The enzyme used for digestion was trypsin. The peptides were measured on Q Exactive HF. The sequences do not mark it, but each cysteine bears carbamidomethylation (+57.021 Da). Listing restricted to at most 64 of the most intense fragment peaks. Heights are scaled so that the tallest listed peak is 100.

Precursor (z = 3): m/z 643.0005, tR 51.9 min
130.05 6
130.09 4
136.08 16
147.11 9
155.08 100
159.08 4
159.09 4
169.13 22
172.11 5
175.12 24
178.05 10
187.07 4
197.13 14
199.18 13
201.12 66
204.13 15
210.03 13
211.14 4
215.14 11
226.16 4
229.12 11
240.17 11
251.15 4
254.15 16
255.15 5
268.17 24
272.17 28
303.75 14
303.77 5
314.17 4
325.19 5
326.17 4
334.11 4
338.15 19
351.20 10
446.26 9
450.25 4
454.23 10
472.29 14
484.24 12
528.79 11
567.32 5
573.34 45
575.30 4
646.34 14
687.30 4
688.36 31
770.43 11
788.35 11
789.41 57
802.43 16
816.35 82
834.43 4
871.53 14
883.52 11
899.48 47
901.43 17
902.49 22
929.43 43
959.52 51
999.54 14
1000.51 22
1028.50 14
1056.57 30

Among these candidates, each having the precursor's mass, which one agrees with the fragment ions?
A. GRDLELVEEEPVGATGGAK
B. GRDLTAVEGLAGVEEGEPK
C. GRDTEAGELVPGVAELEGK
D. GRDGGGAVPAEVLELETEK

C.

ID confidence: 99%
Fragment ions:
y1-NH3: 130.09
y1: 147.11
y2: 204.13
internal-VPG: 254.15
internal-AEL: 314.17
internal-PGVA: 325.19
y4: 446.26
y9^2: 450.25
internal-PGVAE: 454.23
internal-PGVAEL: 567.32
y5: 575.30
y6: 646.34
a8: 788.35
y8: 802.43
b8: 816.35
y9: 899.48
b9: 929.43
a10: 1000.51
b10: 1028.50
Probably mixed in: DIPGLTDTTVPR [z=2] - y1 175.12, b2 229.12, y2 272.17, b3 326.17, y4 472.29, y5 573.34, y6 688.36, y7 789.41, y8 902.49, y9 959.52, y10 1056.57